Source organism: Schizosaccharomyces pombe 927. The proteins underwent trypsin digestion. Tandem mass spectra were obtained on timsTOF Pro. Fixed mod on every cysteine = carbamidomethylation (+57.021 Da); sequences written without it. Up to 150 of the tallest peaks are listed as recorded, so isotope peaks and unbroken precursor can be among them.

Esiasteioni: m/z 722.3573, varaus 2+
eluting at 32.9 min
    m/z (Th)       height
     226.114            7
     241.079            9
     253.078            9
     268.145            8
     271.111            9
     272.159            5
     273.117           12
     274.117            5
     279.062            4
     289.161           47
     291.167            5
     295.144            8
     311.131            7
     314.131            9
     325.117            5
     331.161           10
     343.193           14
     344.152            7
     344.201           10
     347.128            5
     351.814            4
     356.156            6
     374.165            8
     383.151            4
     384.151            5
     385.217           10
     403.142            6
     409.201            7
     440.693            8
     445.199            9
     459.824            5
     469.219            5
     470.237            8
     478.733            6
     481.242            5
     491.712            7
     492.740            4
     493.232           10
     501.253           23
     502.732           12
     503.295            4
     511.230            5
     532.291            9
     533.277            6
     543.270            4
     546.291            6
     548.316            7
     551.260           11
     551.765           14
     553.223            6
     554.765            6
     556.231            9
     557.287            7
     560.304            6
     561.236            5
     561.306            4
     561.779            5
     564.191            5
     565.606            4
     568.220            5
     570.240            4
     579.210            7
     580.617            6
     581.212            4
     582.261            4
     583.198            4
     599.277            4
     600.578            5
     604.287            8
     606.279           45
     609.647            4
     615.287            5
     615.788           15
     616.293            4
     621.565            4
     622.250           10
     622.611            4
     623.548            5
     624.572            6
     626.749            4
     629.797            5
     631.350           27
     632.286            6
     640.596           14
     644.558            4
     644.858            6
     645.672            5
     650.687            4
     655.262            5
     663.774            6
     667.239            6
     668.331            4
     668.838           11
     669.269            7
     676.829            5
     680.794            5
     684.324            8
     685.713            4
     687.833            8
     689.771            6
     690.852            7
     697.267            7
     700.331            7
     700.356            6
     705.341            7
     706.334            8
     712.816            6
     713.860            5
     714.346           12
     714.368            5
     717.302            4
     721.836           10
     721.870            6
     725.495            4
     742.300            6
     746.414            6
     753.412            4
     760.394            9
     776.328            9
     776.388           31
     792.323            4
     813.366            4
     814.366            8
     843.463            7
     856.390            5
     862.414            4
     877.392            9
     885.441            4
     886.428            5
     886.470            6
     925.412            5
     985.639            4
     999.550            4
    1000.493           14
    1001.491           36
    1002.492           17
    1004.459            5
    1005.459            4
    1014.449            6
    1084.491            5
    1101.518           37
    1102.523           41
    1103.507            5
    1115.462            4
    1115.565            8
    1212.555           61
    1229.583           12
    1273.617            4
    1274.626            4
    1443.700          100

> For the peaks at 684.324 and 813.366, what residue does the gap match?
The peaks are 129.042 apart, matching glutamate (E) with residue mass 129.043.

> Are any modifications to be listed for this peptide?
None to report.

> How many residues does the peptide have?
It contains 12 residues.

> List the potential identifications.
TIQPDEEVKDNR, high

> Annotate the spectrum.
mz,ion
289.161,y2+
343.193,b3+
502.732,y8++
532.291,y4+
551.260,y9++
551.765,y9++ iso1
570.240,int. PDEEV
606.279,y10-H2O++
615.287,y10++
631.350,y5+
684.324,b6+
760.394,y6+
813.366,b7+
1004.459,y8+
1005.459,y8+ iso1
1084.491,y9-NH3+
1101.518,y9+
1102.523,y9+ iso1
1212.555,y10-NH3+
1229.583,y10+
1443.700,p+

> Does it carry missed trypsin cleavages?
Uncut after K9; total 1.

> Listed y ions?
y2, y4, y5, y6, y8, y9 and y10.

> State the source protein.
Uncharacterized protein C18G6.12c (SPAC18G6.12c, Q10111), residues 171 to 182.

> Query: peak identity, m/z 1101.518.
Assignment for m/z 1101.518: y9+, i.e. the last 9 residues (PDEEVKDNR), charge 1+.